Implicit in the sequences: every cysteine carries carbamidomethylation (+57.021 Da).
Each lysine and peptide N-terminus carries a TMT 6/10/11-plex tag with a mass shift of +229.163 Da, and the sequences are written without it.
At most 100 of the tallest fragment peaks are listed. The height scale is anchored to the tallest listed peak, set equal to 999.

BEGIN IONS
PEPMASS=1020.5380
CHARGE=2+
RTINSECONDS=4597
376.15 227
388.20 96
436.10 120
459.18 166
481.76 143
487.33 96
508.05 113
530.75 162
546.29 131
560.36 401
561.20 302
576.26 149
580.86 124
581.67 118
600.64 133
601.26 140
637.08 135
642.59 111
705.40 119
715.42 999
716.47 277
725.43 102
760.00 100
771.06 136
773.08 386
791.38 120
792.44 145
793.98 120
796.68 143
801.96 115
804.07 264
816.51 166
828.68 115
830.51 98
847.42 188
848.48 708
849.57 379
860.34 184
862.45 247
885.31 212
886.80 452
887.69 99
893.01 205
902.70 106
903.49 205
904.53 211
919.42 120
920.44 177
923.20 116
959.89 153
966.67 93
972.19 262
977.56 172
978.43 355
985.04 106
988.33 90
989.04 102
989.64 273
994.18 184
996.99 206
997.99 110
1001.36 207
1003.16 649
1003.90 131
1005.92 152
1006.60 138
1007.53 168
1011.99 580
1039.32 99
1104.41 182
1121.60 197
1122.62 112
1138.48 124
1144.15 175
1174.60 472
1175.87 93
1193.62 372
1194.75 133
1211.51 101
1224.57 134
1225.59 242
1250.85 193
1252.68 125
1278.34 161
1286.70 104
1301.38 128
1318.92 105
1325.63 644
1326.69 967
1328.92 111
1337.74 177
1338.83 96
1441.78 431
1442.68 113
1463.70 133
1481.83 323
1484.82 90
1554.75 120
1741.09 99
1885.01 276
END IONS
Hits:
* ASVLDTSMSAGSGSPSK: 99%
PTMs: only the fixed ones
Precursor mass error: +0.2 ppm
Share of listed intensity explained: 29%
Protein's organism: Homo sapiens
Stretches of unproven order: A1-S2, L4-D5, S12-S14, P15-S16
Fragment annotation: b5 (715.42); y7 (848.48); y12 (1325.63); parent-H2O++ (1011.99); b10-H2O (1174.60); y3 (560.36); y7 isotope (849.57); b5 isotope (716.47); y1 (376.15); b7 (903.49); b9 (1121.60); b6 (816.51); y9 (1006.60); y11 (1224.57); y8 (919.42); y6 (791.38); b9 isotope (1122.62); b2 (388.20); b3 (487.33)

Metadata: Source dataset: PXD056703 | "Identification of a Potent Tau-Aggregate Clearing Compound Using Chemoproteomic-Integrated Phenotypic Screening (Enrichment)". The biological material was derived from Homo sapiens. The peptides result from digestion with trypsin. Mass spectrometer Orbitrap Fusion Lumos, fragmentation CID. The fragment scans are low resolution (about ±0.5 m/z).